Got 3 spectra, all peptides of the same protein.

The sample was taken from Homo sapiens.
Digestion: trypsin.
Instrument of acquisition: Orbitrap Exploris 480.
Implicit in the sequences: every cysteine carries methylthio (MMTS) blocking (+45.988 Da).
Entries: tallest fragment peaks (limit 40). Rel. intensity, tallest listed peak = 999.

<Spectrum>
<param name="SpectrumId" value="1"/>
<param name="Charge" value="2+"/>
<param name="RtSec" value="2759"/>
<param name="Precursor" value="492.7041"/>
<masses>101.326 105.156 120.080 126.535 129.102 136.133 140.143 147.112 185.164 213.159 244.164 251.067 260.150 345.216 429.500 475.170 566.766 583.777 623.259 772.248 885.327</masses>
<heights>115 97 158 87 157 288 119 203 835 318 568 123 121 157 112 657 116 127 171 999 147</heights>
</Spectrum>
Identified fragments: y1 +K at 147.112, y2 +P at 244.164, y3 +T at 345.216, y5 +CE at 623.259, y6 +C at 772.248, y7 +L at 885.327, b2 +VL at 213.159, y1-H2O at 129.102, a2 at 185.164
Leading candidate: VLCCETPK
Confidence: 99%

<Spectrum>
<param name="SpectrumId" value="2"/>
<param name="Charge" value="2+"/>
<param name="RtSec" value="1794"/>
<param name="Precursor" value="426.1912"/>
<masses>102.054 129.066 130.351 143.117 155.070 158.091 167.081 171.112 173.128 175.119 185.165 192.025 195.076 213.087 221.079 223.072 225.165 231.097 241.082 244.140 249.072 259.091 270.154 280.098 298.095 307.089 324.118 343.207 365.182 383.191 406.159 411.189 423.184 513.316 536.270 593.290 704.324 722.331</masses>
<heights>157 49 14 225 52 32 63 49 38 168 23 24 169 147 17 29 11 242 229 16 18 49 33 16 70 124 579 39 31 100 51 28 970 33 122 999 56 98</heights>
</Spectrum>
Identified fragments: y1 +R at 175.119, y2 +C at 324.118, y3 +V at 423.184, y4 +L at 536.270, y5 +G at 593.290, y6 +E at 722.331, b2 +EE at 259.091, y1-NH3 at 158.091, y2-NH3 at 307.089, y3-NH3 at 406.159, y6-H2O at 704.324, b2-H2O at 241.082, b4-H2O at 411.189, a1 at 102.054, a2 at 231.097, int(GL-CO) at 143.117, int(GL) at 171.112, int(VC-CO) at 221.079, int(VC) at 249.072
Leading candidate: EEGLVCR
Confidence: 99%

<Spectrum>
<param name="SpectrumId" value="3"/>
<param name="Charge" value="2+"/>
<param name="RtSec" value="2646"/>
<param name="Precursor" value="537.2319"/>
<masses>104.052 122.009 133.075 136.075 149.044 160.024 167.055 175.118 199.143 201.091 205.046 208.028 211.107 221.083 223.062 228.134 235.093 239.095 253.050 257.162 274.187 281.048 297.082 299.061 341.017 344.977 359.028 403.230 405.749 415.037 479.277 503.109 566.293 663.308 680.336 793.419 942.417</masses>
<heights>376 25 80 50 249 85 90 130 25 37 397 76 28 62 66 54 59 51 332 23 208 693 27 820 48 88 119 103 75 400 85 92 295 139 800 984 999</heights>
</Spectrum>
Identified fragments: y1 +R at 175.118, y2 +V at 274.187, y3 +E at 403.230, y4 +Y at 566.293, y5 +N at 680.336, y6 +L at 793.419, y7 +C at 942.417, y2-NH3 at 257.162, y5-NH3 at 663.308, a2 at 253.050, int(LN) at 228.134, imm M at 104.052, imm Y at 136.075
Leading candidate: MCLNYEVR
Confidence: 99%

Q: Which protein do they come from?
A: Mucin-5AC (MUC5AC, P98088).